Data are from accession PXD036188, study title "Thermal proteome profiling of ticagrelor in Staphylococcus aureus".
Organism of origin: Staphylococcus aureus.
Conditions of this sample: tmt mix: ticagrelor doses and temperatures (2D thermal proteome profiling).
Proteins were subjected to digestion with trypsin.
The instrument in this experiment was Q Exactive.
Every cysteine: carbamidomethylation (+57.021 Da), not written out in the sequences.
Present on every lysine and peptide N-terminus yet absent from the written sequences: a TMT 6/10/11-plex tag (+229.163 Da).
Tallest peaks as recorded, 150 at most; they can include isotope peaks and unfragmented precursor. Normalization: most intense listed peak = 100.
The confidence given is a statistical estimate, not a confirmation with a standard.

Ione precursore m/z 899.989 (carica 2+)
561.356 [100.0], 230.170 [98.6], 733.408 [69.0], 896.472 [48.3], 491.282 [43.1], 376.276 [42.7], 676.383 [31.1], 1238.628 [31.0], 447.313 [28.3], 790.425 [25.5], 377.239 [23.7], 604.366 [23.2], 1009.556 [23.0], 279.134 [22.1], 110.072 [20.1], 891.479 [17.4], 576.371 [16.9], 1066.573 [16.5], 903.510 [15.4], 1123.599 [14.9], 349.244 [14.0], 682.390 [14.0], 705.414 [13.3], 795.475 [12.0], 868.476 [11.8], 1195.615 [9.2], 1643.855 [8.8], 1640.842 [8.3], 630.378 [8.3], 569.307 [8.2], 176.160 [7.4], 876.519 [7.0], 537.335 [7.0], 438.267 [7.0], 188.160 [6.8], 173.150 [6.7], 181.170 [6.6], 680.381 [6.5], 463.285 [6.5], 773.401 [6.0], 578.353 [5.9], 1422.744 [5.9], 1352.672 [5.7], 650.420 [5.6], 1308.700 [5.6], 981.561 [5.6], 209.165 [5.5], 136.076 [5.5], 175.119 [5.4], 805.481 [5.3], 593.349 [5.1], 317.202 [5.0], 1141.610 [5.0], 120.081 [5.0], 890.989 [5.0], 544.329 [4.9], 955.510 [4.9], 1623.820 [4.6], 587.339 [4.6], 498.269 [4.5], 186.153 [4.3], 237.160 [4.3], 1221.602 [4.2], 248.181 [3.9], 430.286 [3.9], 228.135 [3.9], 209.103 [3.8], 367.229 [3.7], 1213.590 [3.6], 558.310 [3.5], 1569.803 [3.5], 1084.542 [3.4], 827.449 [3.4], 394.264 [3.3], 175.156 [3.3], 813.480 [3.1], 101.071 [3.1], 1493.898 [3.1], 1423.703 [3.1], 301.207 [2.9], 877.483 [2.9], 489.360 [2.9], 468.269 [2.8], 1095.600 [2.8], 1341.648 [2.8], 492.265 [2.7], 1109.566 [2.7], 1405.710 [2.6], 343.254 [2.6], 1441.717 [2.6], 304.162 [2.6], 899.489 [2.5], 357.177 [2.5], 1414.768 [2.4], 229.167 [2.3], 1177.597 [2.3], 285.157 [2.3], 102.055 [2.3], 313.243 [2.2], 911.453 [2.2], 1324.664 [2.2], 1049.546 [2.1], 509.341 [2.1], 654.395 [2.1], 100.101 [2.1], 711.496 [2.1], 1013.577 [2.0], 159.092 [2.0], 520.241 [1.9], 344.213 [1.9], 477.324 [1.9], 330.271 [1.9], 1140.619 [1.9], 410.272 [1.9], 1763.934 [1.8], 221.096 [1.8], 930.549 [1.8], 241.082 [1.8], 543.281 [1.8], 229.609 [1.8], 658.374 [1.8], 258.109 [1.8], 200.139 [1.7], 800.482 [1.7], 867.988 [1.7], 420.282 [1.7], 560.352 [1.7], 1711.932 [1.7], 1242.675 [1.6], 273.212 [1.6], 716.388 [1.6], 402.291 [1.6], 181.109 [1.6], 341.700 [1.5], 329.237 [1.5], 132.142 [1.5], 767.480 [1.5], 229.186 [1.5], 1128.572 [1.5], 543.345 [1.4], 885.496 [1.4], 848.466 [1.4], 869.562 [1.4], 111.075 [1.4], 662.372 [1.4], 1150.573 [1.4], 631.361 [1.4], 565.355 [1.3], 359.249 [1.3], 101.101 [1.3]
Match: FNLEYINN[+0.9840]NAK [0.99]
Elemental formula: C76[13C]8H129N17[15N]2O24 | Bond coverage: 10 of 10 | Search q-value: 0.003 | Residues the ladder does not order: none
Annotated peaks:
* 561.36 = y3
* 230.17 = intact tag
* 733.41 = b4
* 896.47 = b5
* 491.28 = b2
* 376.28 = y1
* 676.38 = y4
* 1238.63 = b8
* 447.31 = y2
* 790.43 = y5
* 377.24 = b1
* 604.37 = b3
* 1009.56 = b6
* 891.48 = p-NH3 2+
* 576.37 = a3
* 1066.57 = y7
* 903.51 = y6
* 1123.60 = b7
* 349.24 = a1
* 705.41 = a4
* 868.48 = a5
* 1195.62 = y8
* 463.29 = a2
* 773.40 = y5-NH3
* 1422.74 = y10
* 1352.67 = b9
* 1308.70 = y9
* 981.56 = a6
* 136.08 = Imm-Y
* 120.08 = Imm-F
* 890.99 = p-H2O 2+
* 544.33 = y3-NH3
* 587.34 = b3-NH3
* 1221.60 = b8-NH3
* 430.29 = y2-NH3
* 228.14 = int. NL
* 1423.70 = b10
* 1095.60 = a7
* 357.18 = int. NLE
* 1177.60 = y8-H2O
* 102.06 = Imm-E
* 1049.55 = y7-NH3
* 520.24 = int. NLEY
* 658.37 = y4-H2O
* 200.14 = int. NL-CO
* 716.39 = b4-NH3
* 543.35 = y3-H2O
* 359.25 = y1-NH3